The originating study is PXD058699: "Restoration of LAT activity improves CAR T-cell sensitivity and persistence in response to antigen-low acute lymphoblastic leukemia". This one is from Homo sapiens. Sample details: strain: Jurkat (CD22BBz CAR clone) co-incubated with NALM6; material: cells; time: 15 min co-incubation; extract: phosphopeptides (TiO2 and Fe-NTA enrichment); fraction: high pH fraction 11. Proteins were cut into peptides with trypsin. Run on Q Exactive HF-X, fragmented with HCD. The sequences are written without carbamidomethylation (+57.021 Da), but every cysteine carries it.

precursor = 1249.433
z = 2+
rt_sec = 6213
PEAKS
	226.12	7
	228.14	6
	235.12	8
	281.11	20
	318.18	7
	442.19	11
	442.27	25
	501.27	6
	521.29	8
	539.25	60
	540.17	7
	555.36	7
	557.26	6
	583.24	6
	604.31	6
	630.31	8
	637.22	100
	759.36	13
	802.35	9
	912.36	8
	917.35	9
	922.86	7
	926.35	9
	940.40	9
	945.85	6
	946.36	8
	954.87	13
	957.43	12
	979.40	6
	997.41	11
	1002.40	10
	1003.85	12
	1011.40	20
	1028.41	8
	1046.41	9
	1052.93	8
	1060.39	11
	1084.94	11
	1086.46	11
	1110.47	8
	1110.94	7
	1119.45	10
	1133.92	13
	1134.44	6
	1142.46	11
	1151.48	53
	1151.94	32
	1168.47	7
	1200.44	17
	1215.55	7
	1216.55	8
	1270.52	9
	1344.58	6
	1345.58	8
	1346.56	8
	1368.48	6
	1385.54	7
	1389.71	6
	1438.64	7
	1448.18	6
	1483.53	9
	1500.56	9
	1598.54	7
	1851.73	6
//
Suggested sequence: DEKKEES[Phospho]EES[Phospho]DDDM[Oxidation]GFGLFD
Est. probability: 0.99
Not ruled out: none found
Cleavages seen: 6 of 19
Protein: Large ribosomal subunit protein P2 (RPLP2, P05387)
Protein's organism: Homo sapiens
Precursor neutral mass: 2496.851 Da
Residues whose order the peaks leave open: D1-K4, E8-D13, M14-L18, F19-D20
Peak labels: {"281.11": "y2", "802.35": "y7", "501.27": "b4", "630.31": "b5", "759.36": "b6", "926.35": "b7", "957.43": "b8-H3PO4", "1086.46": "b9-H3PO4", "1368.48": "b11-H3PO4", "1483.53": "b12-H3PO4", "1598.54": "b13-H3PO4", "1003.85": "b17-H3PO4++", "1060.39": "b18-H3PO4++", "1133.92": "b19-H3PO4++", "1200.44": "precursor-H3PO4++", "318.18": "int. FGL"}